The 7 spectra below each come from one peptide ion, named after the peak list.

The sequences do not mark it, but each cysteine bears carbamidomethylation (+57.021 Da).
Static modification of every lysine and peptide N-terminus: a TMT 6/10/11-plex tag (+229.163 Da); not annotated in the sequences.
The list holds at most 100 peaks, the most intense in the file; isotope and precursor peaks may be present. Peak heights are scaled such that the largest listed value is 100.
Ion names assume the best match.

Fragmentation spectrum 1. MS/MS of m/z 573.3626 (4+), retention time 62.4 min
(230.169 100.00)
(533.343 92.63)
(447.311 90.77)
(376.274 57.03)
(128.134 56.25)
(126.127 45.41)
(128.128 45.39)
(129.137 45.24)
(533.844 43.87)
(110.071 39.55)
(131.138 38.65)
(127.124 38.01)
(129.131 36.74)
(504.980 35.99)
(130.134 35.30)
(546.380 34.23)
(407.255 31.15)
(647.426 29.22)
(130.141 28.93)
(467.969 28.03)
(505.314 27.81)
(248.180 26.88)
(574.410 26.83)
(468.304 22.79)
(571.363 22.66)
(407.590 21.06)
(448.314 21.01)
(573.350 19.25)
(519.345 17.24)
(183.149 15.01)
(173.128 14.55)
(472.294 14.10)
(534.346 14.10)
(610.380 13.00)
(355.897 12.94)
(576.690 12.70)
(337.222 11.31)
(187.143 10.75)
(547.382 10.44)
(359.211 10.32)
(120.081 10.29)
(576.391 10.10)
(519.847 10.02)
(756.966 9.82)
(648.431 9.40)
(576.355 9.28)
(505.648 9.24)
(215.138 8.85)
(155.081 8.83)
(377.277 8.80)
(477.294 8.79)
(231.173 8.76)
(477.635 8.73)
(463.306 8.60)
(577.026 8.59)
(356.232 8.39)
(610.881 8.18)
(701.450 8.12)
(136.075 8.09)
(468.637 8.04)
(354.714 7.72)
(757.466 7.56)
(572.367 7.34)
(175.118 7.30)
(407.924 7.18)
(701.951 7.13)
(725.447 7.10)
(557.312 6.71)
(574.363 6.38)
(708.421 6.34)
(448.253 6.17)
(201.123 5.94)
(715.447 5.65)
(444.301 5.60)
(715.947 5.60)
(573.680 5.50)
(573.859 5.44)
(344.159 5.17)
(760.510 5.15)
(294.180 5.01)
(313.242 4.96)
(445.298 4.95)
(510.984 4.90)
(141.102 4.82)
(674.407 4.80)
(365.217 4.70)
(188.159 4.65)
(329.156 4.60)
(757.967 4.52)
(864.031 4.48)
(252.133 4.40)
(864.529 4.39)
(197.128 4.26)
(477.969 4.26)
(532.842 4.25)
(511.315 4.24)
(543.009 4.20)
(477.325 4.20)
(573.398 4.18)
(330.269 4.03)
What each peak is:
m/z 376.27: y1
m/z 447.31: y2
m/z 546.38: y3
m/z 647.43: y4
m/z 760.51: y5
m/z 359.21: b1
m/z 472.29: b2
m/z 571.36: b3
m/z 708.42: b4
m/z 354.71: b4++
m/z 533.34: b5++
m/z 355.90: b5+++
m/z 610.38: b7++
m/z 407.26: b7+++
m/z 715.45: b9++
m/z 510.98: b10+++
m/z 756.97: b10-H2O++
m/z 864.03: b12-H2O++
m/z 444.30: a2
m/z 155.08: int PG
m/z 173.13: int TV-CO
m/z 187.14: int IT-CO
m/z 197.13: int IT-H2O
m/z 201.12: int TV
m/z 215.14: int IT
m/z 252.13: int PGP
m/z 365.22: int PGPI
m/z 110.07: Imm-H
m/z 230.17: tag ion
m/z 126.13: reporter ion
m/z 127.12: reporter ion
m/z 128.13: reporter ion
m/z 128.13: reporter ion
m/z 129.13: reporter ion
m/z 129.14: reporter ion
m/z 130.13: reporter ion
m/z 130.14: reporter ion
m/z 131.14: reporter ion
m/z 231.17: tag ion M+1
m/z 356.23: b5+++ M+1
m/z 377.28: y1 M+1
m/z 407.59: b7+++ M+1
m/z 407.92: b7+++ M+2
m/z 448.31: y2 M+1
m/z 511.32: b10+++ M+1
m/z 533.84: b5++ M+1
m/z 534.35: b5++ M+2
m/z 547.38: y3 M+1
m/z 572.37: b3 M+1
m/z 610.88: b7++ M+1
m/z 648.43: y4 M+1
m/z 715.95: b9++ M+1
m/z 757.47: b10-H2O++ M+1
m/z 757.97: b10-H2O++ M+2
m/z 864.53: b12-H2O++ M+1
Proposed peptide: EIVHKPGPITLTVAK - 0.99
Mass error: -7.8 ppm; Cleavages seen: 12 of 14

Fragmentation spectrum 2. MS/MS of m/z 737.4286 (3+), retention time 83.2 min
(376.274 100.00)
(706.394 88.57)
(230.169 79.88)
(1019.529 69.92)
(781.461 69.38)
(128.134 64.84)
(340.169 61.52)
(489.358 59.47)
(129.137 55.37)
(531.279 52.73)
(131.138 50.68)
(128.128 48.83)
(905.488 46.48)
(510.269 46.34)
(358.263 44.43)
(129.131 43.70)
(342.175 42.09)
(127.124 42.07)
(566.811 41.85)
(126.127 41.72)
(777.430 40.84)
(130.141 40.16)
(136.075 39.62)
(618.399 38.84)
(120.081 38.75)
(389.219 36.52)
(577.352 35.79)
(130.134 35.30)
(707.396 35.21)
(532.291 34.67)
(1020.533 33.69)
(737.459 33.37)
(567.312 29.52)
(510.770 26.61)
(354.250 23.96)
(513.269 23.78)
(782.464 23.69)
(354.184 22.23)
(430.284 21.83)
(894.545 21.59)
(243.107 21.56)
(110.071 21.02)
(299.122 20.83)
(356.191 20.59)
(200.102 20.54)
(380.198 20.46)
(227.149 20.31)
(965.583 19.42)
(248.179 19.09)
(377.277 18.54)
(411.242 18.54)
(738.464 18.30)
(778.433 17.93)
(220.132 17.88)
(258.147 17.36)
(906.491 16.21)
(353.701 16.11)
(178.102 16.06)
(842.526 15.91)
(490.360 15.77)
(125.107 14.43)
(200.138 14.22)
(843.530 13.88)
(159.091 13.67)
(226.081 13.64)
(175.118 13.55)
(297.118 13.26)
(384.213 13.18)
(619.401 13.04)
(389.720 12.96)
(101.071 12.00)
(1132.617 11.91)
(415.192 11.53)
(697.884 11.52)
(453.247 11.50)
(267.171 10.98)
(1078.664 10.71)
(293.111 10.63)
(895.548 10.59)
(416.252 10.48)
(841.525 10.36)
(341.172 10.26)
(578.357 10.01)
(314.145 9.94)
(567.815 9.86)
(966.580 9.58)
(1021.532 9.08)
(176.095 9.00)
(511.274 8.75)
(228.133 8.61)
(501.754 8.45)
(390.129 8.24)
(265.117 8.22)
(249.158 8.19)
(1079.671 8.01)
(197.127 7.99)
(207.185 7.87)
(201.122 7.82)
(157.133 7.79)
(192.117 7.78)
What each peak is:
m/z 376.27: y1
m/z 489.36: y2
m/z 618.40: y3
m/z 781.46: y4
m/z 894.55: y5
m/z 965.58: y6
m/z 1078.66: y7
m/z 430.28: b2
m/z 577.35: b3
m/z 706.39: b4
m/z 777.43: b5
m/z 905.49: b6
m/z 1019.53: b7
m/z 1132.62: b8
m/z 358.26: y1-H2O
m/z 314.15: int AQN
m/z 356.19: int QNI
m/z 101.07: Imm-Q
m/z 120.08: Imm-F
m/z 136.08: Imm-Y
m/z 230.17: tag ion
m/z 126.13: reporter ion
m/z 127.12: reporter ion
m/z 128.13: reporter ion
m/z 128.13: reporter ion
m/z 129.13: reporter ion
m/z 129.14: reporter ion
m/z 130.13: reporter ion
m/z 130.14: reporter ion
m/z 131.14: reporter ion
m/z 377.28: y1 M+1
m/z 490.36: y2 M+1
m/z 578.36: b3 M+1
m/z 619.40: y3 M+1
m/z 707.40: b4 M+1
m/z 778.43: b5 M+1
m/z 782.46: y4 M+1
m/z 895.55: y5 M+1
m/z 906.49: b6 M+1
m/z 966.58: y6 M+1
m/z 1020.53: b7 M+1
m/z 1021.53: b7 M+2
m/z 1079.67: y7 M+1
Proposed peptide: SLFEAQNILAIYELK - 0.99
Mass error: -5.6 ppm; Cleavages seen: 13 of 14

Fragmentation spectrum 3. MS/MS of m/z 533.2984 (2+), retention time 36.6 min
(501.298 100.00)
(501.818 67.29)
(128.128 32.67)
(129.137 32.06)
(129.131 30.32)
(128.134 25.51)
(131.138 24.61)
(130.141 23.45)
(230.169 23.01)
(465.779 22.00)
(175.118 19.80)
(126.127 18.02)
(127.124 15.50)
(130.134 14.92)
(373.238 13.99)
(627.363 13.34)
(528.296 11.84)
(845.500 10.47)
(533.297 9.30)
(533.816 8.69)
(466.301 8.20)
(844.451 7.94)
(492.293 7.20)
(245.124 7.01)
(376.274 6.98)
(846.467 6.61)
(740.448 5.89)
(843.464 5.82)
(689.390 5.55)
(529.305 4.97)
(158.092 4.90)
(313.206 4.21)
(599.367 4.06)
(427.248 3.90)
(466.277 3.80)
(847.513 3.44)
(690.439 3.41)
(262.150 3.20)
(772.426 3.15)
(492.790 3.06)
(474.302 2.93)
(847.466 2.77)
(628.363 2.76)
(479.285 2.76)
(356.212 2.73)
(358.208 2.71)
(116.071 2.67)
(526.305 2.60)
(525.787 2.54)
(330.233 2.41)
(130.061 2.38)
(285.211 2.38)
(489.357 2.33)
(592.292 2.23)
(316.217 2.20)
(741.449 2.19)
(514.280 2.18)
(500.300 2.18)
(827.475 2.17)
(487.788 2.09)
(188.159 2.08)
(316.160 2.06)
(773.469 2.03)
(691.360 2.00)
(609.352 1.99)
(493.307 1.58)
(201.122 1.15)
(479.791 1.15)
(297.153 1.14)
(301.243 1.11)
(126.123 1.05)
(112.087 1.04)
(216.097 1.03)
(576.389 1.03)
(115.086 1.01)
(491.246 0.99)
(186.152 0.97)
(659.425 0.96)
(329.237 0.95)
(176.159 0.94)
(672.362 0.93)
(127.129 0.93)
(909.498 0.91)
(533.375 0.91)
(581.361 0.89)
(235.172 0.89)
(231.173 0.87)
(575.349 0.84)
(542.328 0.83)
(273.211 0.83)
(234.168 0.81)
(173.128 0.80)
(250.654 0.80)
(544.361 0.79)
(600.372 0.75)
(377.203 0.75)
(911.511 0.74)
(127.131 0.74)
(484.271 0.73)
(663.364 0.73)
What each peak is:
m/z 175.12: y1
m/z 262.15: y2
m/z 474.30: y4
m/z 575.35: y5
m/z 689.39: y6
m/z 377.20: b1
m/z 491.25: b2
m/z 592.29: b3
m/z 691.36: b4
m/z 158.09: y1-NH3
m/z 245.12: y2-NH3
m/z 358.21: y3-NH3
m/z 672.36: y6-NH3
m/z 427.25: b2-CH4SO
m/z 528.30: b3-CH4SO
m/z 627.36: b4-CH4SO
m/z 740.45: b5-CH4SO
m/z 827.48: b6-CH4SO
m/z 663.36: a4
m/z 501.30: prec-CH4SO++
m/z 533.30: prec++
m/z 112.09: Imm-R-NH3
m/z 230.17: tag ion
m/z 126.12: reporter ion
m/z 126.13: reporter ion
m/z 127.12: reporter ion
m/z 127.13: reporter ion
m/z 127.13: reporter ion
m/z 128.13: reporter ion
m/z 128.13: reporter ion
m/z 129.13: reporter ion
m/z 129.14: reporter ion
m/z 130.13: reporter ion
m/z 130.14: reporter ion
m/z 131.14: reporter ion
m/z 231.17: tag ion M+1
m/z 628.36: b4-CH4SO M+1
m/z 741.45: b5-CH4SO M+1
Proposed peptide: M(ox)NTVLSR - 0.90
Mass error: -2.7 ppm; Cleavages seen: 6 of 6

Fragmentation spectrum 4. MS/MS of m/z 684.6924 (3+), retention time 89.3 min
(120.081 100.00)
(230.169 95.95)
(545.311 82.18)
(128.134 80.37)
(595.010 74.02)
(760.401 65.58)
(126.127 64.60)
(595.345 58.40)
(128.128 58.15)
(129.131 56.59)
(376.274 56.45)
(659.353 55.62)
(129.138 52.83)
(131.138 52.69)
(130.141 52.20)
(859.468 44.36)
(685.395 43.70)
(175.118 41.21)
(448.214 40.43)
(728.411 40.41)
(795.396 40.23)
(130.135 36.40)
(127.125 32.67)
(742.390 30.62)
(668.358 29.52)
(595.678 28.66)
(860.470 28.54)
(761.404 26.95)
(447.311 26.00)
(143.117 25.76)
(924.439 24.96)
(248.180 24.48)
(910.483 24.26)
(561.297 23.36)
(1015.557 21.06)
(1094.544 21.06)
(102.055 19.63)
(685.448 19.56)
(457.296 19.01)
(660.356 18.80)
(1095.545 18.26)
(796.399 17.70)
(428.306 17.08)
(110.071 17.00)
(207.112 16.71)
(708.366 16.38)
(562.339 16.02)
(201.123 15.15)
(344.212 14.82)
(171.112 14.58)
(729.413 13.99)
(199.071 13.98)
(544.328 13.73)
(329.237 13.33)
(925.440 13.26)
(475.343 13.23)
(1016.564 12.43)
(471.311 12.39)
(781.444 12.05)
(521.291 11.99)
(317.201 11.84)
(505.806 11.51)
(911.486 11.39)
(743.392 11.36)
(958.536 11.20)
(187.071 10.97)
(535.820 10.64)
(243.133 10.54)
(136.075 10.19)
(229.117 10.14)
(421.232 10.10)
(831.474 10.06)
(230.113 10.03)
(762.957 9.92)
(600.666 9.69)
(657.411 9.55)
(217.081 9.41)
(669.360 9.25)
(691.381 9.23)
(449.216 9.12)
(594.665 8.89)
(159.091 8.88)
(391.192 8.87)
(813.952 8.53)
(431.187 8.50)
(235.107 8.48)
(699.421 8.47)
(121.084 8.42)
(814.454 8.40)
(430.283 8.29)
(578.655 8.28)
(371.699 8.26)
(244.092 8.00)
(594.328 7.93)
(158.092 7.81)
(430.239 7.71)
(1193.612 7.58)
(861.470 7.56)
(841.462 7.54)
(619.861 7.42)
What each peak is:
m/z 175.12: y1
m/z 391.19: y3
m/z 448.21: y4
m/z 561.30: y5
m/z 708.37: y6
m/z 795.40: y7
m/z 924.44: y8
m/z 1094.54: y10
m/z 1193.61: y11
m/z 344.21: b1
m/z 457.30: b2
m/z 544.33: b3
m/z 659.35: b4
m/z 760.40: b5
m/z 859.47: b6
m/z 958.54: b7
m/z 1015.56: b8
m/z 158.09: y1-NH3
m/z 431.19: y4-NH3
m/z 742.39: b5-H2O
m/z 841.46: b6-H2O
m/z 831.47: a6
m/z 102.06: Imm-E
m/z 120.08: Imm-F
m/z 230.17: tag ion
m/z 126.13: reporter ion
m/z 127.13: reporter ion
m/z 128.13: reporter ion
m/z 128.13: reporter ion
m/z 129.13: reporter ion
m/z 129.14: reporter ion
m/z 130.14: reporter ion
m/z 130.14: reporter ion
m/z 131.14: reporter ion
m/z 121.08: Imm-F M+1
m/z 449.22: y4 M+1
m/z 660.36: b4 M+1
m/z 743.39: b5-H2O M+1
m/z 761.40: b5 M+1
m/z 796.40: y7 M+1
m/z 860.47: b6 M+1
m/z 861.47: b6 M+2
m/z 925.44: y8 M+1
m/z 1016.56: b8 M+1
m/z 1095.55: y10 M+1
Proposed peptide: NLSDTVVGLESFIGSER - 0.99
Mass error: -9.0 ppm; Cleavages seen: 15 of 16

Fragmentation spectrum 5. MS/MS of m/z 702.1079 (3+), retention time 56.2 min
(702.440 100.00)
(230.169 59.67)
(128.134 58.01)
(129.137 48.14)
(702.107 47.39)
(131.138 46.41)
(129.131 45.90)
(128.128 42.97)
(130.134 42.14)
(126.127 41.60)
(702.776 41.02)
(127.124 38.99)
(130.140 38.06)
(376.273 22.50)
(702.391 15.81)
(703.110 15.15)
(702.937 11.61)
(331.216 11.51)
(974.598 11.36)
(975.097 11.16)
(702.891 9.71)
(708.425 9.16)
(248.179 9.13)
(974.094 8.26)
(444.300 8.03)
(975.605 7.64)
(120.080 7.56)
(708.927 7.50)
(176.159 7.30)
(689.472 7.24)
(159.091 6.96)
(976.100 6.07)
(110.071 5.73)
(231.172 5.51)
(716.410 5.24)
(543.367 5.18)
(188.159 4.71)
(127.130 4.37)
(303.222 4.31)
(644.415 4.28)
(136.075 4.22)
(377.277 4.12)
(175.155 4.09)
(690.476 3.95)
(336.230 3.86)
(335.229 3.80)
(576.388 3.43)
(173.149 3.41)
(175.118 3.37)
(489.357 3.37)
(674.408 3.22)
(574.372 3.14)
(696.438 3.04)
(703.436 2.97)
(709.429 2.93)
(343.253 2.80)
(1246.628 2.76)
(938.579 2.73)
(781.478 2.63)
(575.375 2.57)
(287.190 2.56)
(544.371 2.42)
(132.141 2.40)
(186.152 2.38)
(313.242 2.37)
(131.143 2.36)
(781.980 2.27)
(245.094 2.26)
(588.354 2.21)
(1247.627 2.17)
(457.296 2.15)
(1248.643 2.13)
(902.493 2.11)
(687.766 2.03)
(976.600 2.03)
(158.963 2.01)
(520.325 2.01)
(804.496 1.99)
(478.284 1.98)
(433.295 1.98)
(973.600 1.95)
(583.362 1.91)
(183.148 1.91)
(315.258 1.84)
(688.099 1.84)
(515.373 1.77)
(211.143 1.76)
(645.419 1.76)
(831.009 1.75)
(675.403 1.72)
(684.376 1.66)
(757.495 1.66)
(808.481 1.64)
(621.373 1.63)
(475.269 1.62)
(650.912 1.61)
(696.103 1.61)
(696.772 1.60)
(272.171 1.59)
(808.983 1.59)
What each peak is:
m/z 376.27: y1
m/z 489.36: y2
m/z 576.39: y3
m/z 689.47: y4
m/z 804.50: y5
m/z 674.41: y8++
m/z 781.48: y10++
m/z 831.01: y11++
m/z 331.22: b1
m/z 444.30: b2
m/z 543.37: b3
m/z 644.42: b4
m/z 757.50: b5
m/z 650.91: b8++
m/z 708.43: b9++
m/z 808.48: b11++
m/z 303.22: a1
m/z 515.37: a3
m/z 696.10: prec-H2O+++
m/z 696.44: prec-NH3+++
m/z 702.11: prec+++
m/z 230.17: tag ion
m/z 126.13: reporter ion
m/z 127.12: reporter ion
m/z 127.13: reporter ion
m/z 128.13: reporter ion
m/z 128.13: reporter ion
m/z 129.13: reporter ion
m/z 129.14: reporter ion
m/z 130.13: reporter ion
m/z 130.14: reporter ion
m/z 131.14: reporter ion
m/z 131.14: reporter ion
m/z 132.14: reporter ion M+1
m/z 231.17: tag ion M+1
m/z 377.28: y1 M+1
m/z 544.37: b3 M+1
m/z 645.42: b4 M+1
m/z 690.48: y4 M+1
m/z 696.77: prec-NH3+++ M+1
m/z 702.44: prec+++ M+1
m/z 702.78: prec+++ M+2
m/z 703.11: prec+++ M+3
m/z 708.93: b9++ M+1
m/z 709.43: b9++ M+2
m/z 781.98: y10++ M+1
m/z 808.98: b11++ M+1
Proposed peptide: TLVTLGKEDLSIK - 0.99
Mass error: -5.0 ppm; Cleavages seen: 10 of 12

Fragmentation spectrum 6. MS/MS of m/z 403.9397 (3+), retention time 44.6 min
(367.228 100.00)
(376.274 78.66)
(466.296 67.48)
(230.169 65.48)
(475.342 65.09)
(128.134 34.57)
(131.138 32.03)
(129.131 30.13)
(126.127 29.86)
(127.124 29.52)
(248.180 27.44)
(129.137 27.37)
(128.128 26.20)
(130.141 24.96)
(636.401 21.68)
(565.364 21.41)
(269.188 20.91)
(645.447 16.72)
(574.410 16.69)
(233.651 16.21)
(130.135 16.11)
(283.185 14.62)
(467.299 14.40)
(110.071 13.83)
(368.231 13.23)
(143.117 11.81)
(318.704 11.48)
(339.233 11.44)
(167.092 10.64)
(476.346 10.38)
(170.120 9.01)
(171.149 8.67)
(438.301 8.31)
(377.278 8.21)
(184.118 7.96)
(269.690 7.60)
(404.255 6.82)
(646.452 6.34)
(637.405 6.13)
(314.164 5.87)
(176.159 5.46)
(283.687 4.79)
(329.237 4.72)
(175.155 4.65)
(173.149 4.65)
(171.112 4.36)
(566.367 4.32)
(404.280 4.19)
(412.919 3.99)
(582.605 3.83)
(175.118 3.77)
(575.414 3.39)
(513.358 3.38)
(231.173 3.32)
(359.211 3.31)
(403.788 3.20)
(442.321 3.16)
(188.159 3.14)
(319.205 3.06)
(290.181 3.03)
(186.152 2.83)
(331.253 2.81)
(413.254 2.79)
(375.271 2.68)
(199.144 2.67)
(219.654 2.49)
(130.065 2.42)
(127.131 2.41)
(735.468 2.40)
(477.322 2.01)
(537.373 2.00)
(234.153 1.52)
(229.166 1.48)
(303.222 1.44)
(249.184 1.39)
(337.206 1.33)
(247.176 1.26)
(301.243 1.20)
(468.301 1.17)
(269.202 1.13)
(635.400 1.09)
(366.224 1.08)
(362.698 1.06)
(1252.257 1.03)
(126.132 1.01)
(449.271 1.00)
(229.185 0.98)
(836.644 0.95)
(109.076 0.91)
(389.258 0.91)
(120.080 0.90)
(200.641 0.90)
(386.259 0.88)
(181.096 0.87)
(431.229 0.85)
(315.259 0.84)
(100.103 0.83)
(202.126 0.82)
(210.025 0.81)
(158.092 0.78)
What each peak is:
m/z 376.27: y1
m/z 475.34: y2
m/z 574.41: y3
m/z 645.45: y4
m/z 367.23: b1
m/z 184.12: b1++
m/z 466.30: b2
m/z 233.65: b2++
m/z 565.36: b3
m/z 283.19: b3++
m/z 636.40: b4
m/z 318.70: b4++
m/z 735.47: b5
m/z 339.23: a1
m/z 438.30: a2
m/z 537.37: a3
m/z 143.12: int VA-CO
m/z 171.11: int VA
m/z 171.15: int VV-CO
m/z 199.14: int VV
m/z 110.07: Imm-H
m/z 230.17: tag ion
m/z 126.13: reporter ion
m/z 126.13: reporter ion
m/z 127.12: reporter ion
m/z 127.13: reporter ion
m/z 128.13: reporter ion
m/z 128.13: reporter ion
m/z 129.13: reporter ion
m/z 129.14: reporter ion
m/z 130.14: reporter ion
m/z 130.14: reporter ion
m/z 131.14: reporter ion
m/z 231.17: tag ion M+1
m/z 234.15: b2++ M+1
m/z 283.69: b3++ M+1
m/z 319.21: b4++ M+1
m/z 368.23: b1 M+1
m/z 377.28: y1 M+1
m/z 467.30: b2 M+1
m/z 468.30: b2 M+2
m/z 476.35: y2 M+1
m/z 566.37: b3 M+1
m/z 575.41: y3 M+1
m/z 637.41: b4 M+1
m/z 646.45: y4 M+1
Proposed peptide: HVVAVVK - 0.99
Mass error: -3.1 ppm; Cleavages seen: 6 of 6

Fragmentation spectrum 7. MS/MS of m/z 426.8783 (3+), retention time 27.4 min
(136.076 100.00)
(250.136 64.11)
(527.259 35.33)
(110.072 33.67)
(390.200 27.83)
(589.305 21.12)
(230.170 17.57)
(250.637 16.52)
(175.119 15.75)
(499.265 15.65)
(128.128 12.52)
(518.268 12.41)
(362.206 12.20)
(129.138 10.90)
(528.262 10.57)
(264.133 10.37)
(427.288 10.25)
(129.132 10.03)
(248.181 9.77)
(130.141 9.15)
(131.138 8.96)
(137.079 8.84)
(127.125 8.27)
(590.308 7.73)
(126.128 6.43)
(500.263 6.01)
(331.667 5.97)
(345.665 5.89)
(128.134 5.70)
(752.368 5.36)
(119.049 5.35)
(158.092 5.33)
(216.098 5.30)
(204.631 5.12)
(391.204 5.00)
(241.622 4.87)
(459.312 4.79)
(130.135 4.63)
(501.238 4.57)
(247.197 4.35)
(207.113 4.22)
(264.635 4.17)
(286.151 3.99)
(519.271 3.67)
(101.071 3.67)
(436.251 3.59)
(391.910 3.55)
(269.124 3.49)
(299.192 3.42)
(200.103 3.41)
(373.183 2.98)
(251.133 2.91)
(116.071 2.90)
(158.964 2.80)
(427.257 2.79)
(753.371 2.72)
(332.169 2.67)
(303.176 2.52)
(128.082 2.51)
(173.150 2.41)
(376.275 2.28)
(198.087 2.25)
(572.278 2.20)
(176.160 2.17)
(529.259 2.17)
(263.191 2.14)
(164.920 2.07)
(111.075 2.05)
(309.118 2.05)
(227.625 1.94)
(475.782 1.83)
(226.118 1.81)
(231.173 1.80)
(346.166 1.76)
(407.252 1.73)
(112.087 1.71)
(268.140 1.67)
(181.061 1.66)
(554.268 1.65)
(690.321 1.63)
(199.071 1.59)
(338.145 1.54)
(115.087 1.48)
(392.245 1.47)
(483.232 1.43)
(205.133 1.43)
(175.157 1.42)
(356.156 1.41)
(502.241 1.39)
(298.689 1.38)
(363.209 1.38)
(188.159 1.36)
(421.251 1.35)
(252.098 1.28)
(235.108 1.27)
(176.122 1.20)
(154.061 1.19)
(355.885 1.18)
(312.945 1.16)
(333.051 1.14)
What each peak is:
m/z 175.12: y1
m/z 303.18: y2
m/z 518.27: y4
m/z 589.31: y5
m/z 752.37: y6
m/z 390.20: b1
m/z 527.26: b2
m/z 264.13: b2++
m/z 690.32: b3
m/z 345.67: b3++
m/z 158.09: y1-NH3
m/z 286.15: y2-NH3
m/z 373.18: y3-NH3
m/z 501.24: y4-NH3
m/z 572.28: y5-NH3
m/z 362.21: a1
m/z 499.27: a2
m/z 198.09: int QS-H2O
m/z 200.10: int AQ
m/z 207.11: int YA-CO
m/z 216.10: int QS
m/z 235.11: int YA
m/z 101.07: Imm-Q
m/z 110.07: Imm-H
m/z 112.09: Imm-R-NH3
m/z 136.08: Imm-Y
m/z 230.17: tag ion
m/z 126.13: reporter ion
m/z 127.13: reporter ion
m/z 128.13: reporter ion
m/z 128.13: reporter ion
m/z 129.13: reporter ion
m/z 129.14: reporter ion
m/z 130.14: reporter ion
m/z 130.14: reporter ion
m/z 131.14: reporter ion
m/z 111.08: Imm-H M+1
m/z 137.08: Imm-Y M+1
m/z 176.12: y1 M+1
m/z 231.17: tag ion M+1
m/z 264.64: b2++ M+1
m/z 346.17: b3++ M+1
m/z 363.21: a1 M+1
m/z 391.20: b1 M+1
m/z 502.24: y4-NH3 M+1
m/z 519.27: y4 M+1
m/z 528.26: b2 M+1
m/z 590.31: y5 M+1
m/z 753.37: y6 M+1
Proposed peptide: CHYAQSQR - 0.99
Mass error: -0.6 ppm; Cleavages seen: 6 of 7

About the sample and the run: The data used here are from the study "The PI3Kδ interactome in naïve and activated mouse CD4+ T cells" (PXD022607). Taxon: Mus musculus. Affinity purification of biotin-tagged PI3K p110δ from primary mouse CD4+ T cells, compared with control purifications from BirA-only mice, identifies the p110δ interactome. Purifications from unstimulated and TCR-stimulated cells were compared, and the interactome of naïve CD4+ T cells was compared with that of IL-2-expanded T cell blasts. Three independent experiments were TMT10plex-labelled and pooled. Sample details: material: CD4+ T cell blasts; extract: streptavidin affinity purification; mixed: p110δ-AviTag vs control pull-down, unstimulated vs TCR-stimulated. The proteins underwent trypsin digestion. Precursors were fragmented using HCD; instrument: Q Exactive Plus.